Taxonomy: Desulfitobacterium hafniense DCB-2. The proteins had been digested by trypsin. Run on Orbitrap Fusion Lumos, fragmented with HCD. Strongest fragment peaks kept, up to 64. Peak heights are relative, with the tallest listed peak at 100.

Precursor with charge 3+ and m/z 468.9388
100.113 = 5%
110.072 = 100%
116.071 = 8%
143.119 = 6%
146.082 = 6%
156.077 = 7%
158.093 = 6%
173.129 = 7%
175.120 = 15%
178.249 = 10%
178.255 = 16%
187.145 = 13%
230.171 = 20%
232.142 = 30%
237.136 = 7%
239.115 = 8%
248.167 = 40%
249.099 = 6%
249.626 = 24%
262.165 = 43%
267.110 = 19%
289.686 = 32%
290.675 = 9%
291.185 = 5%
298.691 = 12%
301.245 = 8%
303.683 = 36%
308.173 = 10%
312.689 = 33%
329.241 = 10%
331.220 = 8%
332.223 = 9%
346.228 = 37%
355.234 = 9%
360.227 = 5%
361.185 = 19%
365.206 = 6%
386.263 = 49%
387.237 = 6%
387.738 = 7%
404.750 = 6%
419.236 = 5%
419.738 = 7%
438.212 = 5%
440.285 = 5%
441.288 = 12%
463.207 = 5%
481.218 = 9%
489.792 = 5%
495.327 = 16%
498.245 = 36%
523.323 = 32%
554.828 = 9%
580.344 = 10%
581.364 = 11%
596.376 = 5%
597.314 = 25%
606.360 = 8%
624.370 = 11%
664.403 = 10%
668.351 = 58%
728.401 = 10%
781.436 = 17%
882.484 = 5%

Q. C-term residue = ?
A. R, that is, arginine.

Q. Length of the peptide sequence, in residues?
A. 11 residues.

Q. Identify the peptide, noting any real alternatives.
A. [+229.1629]-VGHTIAVHEGR, firm, 99%

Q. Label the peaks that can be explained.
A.
Imm-H 110.07
y1-17 158.09
y1 175.12
intact tag 230.17
y2 232.14
int(VH) 237.14
int(HT) 239.12
int(HE-18) 249.10
y4^2 249.63
b3^2 262.17
int(HE) 267.11
a1 301.25
b4-18^2 303.68
int(AVH) 308.17
b4^2 312.69
b1 329.24
b5-18^2 360.23
y3 361.19
b2 386.26
b6^2 404.75
y4-17 481.22
a3 495.33
y4 498.25
b3 523.32
a4 596.38
y5 597.31
b4-18 606.36
b4 624.37
y6 668.35
y7 781.44
y8 882.48

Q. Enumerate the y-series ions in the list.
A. y1, y2, y3, y4, y5, y6, y7 and y8.

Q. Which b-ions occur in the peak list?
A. b1, b2, b3, b4 and b6.

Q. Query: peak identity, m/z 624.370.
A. The peak at m/z 624.370 is b4: the first 4 residues (VGHT), charge 1+.